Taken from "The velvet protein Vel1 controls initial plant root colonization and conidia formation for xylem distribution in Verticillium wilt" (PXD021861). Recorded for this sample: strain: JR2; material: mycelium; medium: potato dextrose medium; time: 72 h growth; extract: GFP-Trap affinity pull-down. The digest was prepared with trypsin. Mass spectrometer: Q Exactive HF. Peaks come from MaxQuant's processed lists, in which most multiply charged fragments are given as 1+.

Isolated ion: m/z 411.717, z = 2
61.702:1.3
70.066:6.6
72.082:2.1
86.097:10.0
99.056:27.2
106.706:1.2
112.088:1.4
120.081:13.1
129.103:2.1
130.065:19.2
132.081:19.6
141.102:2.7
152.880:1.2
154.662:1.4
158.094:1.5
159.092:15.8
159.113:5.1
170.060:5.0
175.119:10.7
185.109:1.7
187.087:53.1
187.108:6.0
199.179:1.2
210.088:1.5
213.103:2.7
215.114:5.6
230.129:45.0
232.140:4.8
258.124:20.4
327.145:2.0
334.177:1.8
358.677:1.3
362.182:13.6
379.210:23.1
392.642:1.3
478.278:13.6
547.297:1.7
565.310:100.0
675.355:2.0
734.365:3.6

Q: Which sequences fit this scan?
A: AWSVFGR
Match confidence: 99%

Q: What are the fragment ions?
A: y1 (175.119) | y2 (232.140) | y3 (379.210) | y4 (478.278) | y5 (565.310) | b2 (258.124) | y1-NH3 (158.094) | y2-NH3 (215.114) | y3-NH3 (362.182) | y5-H2O (547.297) | y6-NH3 (734.365) | b3-H2O (327.145) | a2 (230.129) | SV-CO internal (159.113) | SV internal (187.108) | SVF internal (334.177) | imm V (72.082) | imm R-NH3 (112.088) | imm F (120.081) | imm W (159.092)

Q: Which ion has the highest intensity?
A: Peak m/z 565.310 -> y5: the last 5 residues (SVFGR), charge 1+.

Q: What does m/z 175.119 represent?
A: You are looking at y1 at m/z 175.119, which corresponds to the last residue (R), charge 1+.